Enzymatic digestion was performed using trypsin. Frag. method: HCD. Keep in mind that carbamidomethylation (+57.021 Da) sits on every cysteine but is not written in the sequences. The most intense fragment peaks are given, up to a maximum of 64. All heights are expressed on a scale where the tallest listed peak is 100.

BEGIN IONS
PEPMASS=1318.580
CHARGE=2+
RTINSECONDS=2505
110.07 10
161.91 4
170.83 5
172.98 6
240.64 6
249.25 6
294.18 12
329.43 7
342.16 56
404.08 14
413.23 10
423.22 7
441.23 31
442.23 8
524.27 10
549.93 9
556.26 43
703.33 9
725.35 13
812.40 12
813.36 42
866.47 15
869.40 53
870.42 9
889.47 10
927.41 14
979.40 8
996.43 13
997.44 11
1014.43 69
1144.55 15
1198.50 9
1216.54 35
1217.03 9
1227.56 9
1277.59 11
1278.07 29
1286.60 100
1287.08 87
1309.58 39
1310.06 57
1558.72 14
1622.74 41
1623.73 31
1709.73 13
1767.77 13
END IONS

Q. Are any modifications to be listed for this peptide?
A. Yes, it is modified: oxidation on M13.

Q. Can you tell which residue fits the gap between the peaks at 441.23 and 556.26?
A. The residue mass of aspartate (D) is 115.03, which matches the gap of 115.03.

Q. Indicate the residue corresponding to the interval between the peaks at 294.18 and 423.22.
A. The residue matching the gap of 129.04 is glutamate (E), residue mass 129.04.

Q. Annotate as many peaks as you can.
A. 294.18 -> y2 +FK, 423.22 -> y3 +E, 524.27 -> y4 +T, 725.35 -> y6 +SN, 812.40 -> y7 +S, 869.40 -> y8 +G, 997.44 -> y9 +Q, 1144.55 -> y10 +F, 1622.74 -> y14, 1709.73 -> y15 +S, 1216.54 -> y21^2, 342.16 -> b3 +FGH, 441.23 -> b4 +V, 556.26 -> b5 +D, 813.36 -> b7 +QE, 927.41 -> b8 +N, 1014.43 -> b9 +S, 1198.50 -> b11 +PS, 1767.77 -> b15, 1558.72 -> y14-CH4SO, 996.43 -> b9-H2O, 413.23 -> a4, 1309.58 -> precursor-H2O^2, 1310.06 -> precursor-NH3^2, 110.07 -> imm H

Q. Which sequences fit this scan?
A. FGHVDQENSPSFM[Oxidation]FQGSSNTEFK (0.99)

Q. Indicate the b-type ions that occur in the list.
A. b3, b4, b5, b7, b8, b9, b11 and b15.

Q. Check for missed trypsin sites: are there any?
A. No site was missed.

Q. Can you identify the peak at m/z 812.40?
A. The peak at m/z 812.40 is assigned to y7, which represents the last 7 residues (SSNTEFK), charge 1+.